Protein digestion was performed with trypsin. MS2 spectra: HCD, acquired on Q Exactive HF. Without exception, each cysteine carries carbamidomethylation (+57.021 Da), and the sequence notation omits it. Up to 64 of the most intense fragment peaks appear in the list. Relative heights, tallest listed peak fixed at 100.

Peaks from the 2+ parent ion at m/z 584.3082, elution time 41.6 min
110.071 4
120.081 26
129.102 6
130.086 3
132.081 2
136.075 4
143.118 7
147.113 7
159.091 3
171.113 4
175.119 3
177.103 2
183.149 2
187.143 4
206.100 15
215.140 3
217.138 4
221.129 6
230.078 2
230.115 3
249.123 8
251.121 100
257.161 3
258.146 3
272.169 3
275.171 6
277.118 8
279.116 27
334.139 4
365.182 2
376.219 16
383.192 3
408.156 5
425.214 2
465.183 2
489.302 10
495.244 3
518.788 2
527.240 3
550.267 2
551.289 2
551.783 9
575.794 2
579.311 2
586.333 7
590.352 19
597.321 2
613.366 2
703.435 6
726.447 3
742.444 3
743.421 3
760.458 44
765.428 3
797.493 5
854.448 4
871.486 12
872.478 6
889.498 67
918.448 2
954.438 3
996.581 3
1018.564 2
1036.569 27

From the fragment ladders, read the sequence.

In neutral form, the 2+ precursor at m/z 584.3082 has a mass of 1166.602 Da.

Reading the y ions from the C-terminus, with water plus a proton (19.018) as the start:
y1 147.113: +128.095 = K
y2 275.171: +128.058 = Q
y3 376.219: +101.048 = T
y4 489.302: +113.083 = L/I
y5 590.352: +101.050 = T
y6 703.435: +113.083 = L/I
y7 760.458: +57.023 = G
y8 889.498: +129.040 = E
y9 1036.569: +147.071 = F
From the last y ion up to MH+: 131.04 = M

b ions read from the N-terminal end; the starting point is a proton (1.007):
b2 279.116: +278.109 = a gap that may be D + Y, or F + M (this step gives no order)
b3 408.156: +129.040 = E
b4 465.183: +57.027 = G

The matched peptide is MFEGLTLTQK, calculated mass 1166.601 Da. The steps do not tell L from I, so the letters chosen there are not shown by the ladders.

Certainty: secure, 99%
Peak annotations:
  147.113 y1
  275.171 y2
  376.219 y3
  489.302 y4
  590.352 y5
  703.435 y6
  760.458 y7
  889.498 y8
  1036.569 y9
  518.788 y9^2
  279.116 b2
  408.156 b3
  465.183 b4
  129.102 y1-H2O
  130.086 y1-NH3
  257.161 y2-H2O
  258.146 y2-NH3
  742.444 y7-H2O
  871.486 y8-H2O
  872.478 y8-NH3
  1018.564 y9-H2O
  251.121 a2
  575.794 precursor-NH3^2
  187.143 LT-CO internal
  215.140 LT internal
  230.115 TQ internal
  249.123 FE-CO internal
  277.118 FE internal
  334.139 FEG internal
  120.081 immonium F
Another precursor seems to contribute: AVAQALEVIPR (2+), giving b2 171.113, y1 175.119, y5 613.366, y6 726.447, y7 797.493, y9 996.581